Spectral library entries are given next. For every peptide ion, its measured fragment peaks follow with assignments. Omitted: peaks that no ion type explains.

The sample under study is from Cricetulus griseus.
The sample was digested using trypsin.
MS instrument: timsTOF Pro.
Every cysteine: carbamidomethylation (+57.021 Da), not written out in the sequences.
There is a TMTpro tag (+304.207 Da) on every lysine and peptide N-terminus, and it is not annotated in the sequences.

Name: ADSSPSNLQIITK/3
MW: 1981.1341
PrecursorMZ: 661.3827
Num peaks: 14
451.318 15 y1
491.278 11 b2
552.366 51 y2
578.313 34 b3
647.332 25 b4-H2O
647.437 7 y3-H2O
665.339 100 b4
665.448 20 y3
778.532 16 y4
821.427 10 a6
831.418 9 b6-H2O
849.426 13 b6
963.471 33 b7
1076.548 9 b8
P(correct): 99%

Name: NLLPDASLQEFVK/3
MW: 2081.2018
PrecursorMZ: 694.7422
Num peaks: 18
120.083 23 immonium F
349.234 3 y3^2
405.177 2 int. QEF
419.259 20 b1
451.319 27 y1
504.347 8 a2
532.341 55 b2
550.385 23 y2
617.429 15 a3
645.422 100 b3
697.453 22 y3
808.483 3 y4-H2O
826.498 20 y4
857.505 20 b5
928.539 10 b6
954.556 5 y5
997.558 15 b7-H2O
1015.572 17 b7
P(correct): 99%

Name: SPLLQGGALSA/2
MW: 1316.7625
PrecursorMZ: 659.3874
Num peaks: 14
177.089 11 y2
186.088 12 int. GGA
272.157 2 y3-H2O
392.244 19 b1
574.387 15 a3
602.380 100 b3
687.468 10 a4
715.465 81 b4
843.522 11 b5
882.538 4 b6-H2O
900.541 21 b6
940.529 5 b7-NH3
957.568 17 b7
1028.605 11 b8
P(correct): 99%